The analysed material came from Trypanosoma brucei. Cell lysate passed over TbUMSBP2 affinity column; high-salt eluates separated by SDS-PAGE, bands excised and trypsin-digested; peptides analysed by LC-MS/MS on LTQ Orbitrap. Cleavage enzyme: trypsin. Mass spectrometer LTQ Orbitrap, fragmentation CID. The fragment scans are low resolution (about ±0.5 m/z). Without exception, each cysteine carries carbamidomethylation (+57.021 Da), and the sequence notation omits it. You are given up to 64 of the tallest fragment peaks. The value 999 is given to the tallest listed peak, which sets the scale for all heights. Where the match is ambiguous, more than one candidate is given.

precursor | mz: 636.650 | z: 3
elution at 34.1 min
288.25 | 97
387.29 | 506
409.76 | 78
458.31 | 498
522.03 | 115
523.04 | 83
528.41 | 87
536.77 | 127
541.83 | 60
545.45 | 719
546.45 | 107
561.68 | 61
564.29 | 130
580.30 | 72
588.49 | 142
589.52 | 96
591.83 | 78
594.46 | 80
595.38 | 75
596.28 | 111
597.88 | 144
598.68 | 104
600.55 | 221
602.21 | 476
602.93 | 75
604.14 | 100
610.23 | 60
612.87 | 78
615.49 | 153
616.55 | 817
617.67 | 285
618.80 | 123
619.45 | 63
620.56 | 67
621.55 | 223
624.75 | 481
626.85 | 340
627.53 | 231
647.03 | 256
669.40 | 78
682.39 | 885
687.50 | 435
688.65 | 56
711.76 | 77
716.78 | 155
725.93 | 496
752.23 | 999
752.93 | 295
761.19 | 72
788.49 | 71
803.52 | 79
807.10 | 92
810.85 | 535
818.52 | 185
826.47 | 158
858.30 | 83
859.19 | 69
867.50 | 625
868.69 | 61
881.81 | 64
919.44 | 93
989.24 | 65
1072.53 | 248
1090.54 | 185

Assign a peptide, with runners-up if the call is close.
VPSNNENAYTMAASAVLR [confident]

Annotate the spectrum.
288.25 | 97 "y2"
387.29 | 506 "y3"
409.76 | 78 "y8++"
458.31 | 498 "y4"
522.03 | 115 "unknown"
523.04 | 83 "unknown"
528.41 | 87 "y5-NH3"
536.77 | 127 "b10-H2O++"
541.83 | 60 "y10++"
545.45 | 719 "y5"
546.45 | 107 "y5 iso1"
561.68 | 61 "unknown"
564.29 | 130 "unknown"
580.30 | 72 "unknown"
588.49 | 142 "unknown"
589.52 | 96 "unknown"
591.83 | 78 "unknown"
594.46 | 80 "unknown"
595.38 | 75 "unknown"
596.28 | 111 "unknown"
597.88 | 144 "unknown"
598.68 | 104 "unknown"
600.55 | 221 "unknown"
602.21 | 476 "unknown"
602.93 | 75 "unknown"
604.14 | 100 "unknown"
610.23 | 60 "unknown"
612.87 | 78 "unknown"
615.49 | 153 "unknown"
616.55 | 817 "y6"
617.67 | 285 "y6 iso1"
618.80 | 123 "unknown"
619.45 | 63 "unknown"
620.56 | 67 "unknown"
621.55 | 223 "unknown"
624.75 | 481 "unknown"
626.85 | 340 "unknown"
627.53 | 231 "unknown"
647.03 | 256 "b12++"
669.40 | 78 "y7-H2O"
682.39 | 885 "b13++"
687.50 | 435 "y7"
688.65 | 56 "y7 iso1"
711.76 | 77 "unknown"
716.78 | 155 "unknown"
725.93 | 496 "b14++"
752.23 | 999 "unknown"
752.93 | 295 "unknown"
761.19 | 72 "unknown"
788.49 | 71 "unknown"
803.52 | 79 "unknown"
807.10 | 92 "unknown"
810.85 | 535 "b16++"
818.52 | 185 "y8"
826.47 | 158 "b8"
858.30 | 83 "unknown"
859.19 | 69 "unknown"
867.50 | 625 "b17++"
868.69 | 61 "unknown"
881.81 | 64 "unknown"
919.44 | 93 "y9"
989.24 | 65 "unknown"
1072.53 | 248 "b10-H2O"
1090.54 | 185 "b10"

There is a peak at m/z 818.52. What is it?
m/z 818.52 is labelled y8, which refers to the last 8 residues (MAASAVLR), charge 1+.

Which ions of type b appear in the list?
b8, b10, b12, b13, b14, b16 and b17.